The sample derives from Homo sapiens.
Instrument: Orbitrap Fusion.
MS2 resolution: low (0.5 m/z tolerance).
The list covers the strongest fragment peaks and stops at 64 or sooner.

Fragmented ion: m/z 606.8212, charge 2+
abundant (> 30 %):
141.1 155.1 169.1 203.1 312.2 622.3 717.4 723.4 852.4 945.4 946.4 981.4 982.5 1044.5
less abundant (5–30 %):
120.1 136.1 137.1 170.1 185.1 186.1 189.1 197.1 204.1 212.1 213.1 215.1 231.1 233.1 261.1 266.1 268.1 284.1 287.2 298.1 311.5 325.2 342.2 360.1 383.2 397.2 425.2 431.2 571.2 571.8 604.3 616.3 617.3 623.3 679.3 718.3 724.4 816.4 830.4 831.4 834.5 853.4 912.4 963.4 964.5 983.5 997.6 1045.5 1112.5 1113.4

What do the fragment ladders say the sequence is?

The 2+ precursor ion, m/z 606.8212, has neutral mass 1211.628 Da.

y-ion ladder, read starting at the C-terminus, from H2O plus a proton (19.018):
y? 155.1: +136.1 = residues not identified by this step
y? 284.1: +129.0 = E
y? 431.2: +147.1 = F
y? 616.3: +185.1 = perhaps A + N, or G + K/Q (order unknown)
y? 717.4: +101.1 = T
y? 830.4: +113.0 = L/I
y? 945.4: +115.0 = D
y? 1044.5: +99.1 = V
From the final y ion to the whole peptide (MH+): 168.1 = perhaps A + P (order unknown)

The b-ion series, read from the N-terminus, with a start of 1.007 (one proton):
b2 169.1: +168.1 = perhaps A + P (order unknown)
b3 268.1: +99.0 = V
b4 383.2: +115.1 = D

These singly charged ions give only part of the sequence: (168.1 Da)VDLT(185.1 Da)FE(136.1 Da). Each L may be isoleucine.

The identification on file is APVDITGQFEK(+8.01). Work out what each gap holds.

- AP: calculated 168.090, observed 168.1
- GQ: calculated 185.080, observed 185.1
- K(+8.01): calculated 136.109, observed 136.1
Peptide mass: 1211.628 Da (calculated).

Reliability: almost certain
Ions assigned: [(120.1, "immonium F"), (137.1, "y1-H2O"), (141.1, "a2"), (155.1, "y1"), (169.1, "b2"), (266.1, "y2-H2O"), (268.1, "b3"), (284.1, "y2"), (383.2, "b4"), (431.2, "y3"), (571.2, "y10 2+"), (616.3, "y5"), (617.3, "y5 M+1"), (717.4, "y6"), (718.3, "y6 M+1"), (830.4, "y7"), (831.4, "y7 M+1"), (912.4, "b9-NH3"), (945.4, "y8"), (946.4, "y8 M+1"), (1044.5, "y9"), (1045.5, "y9 M+1")]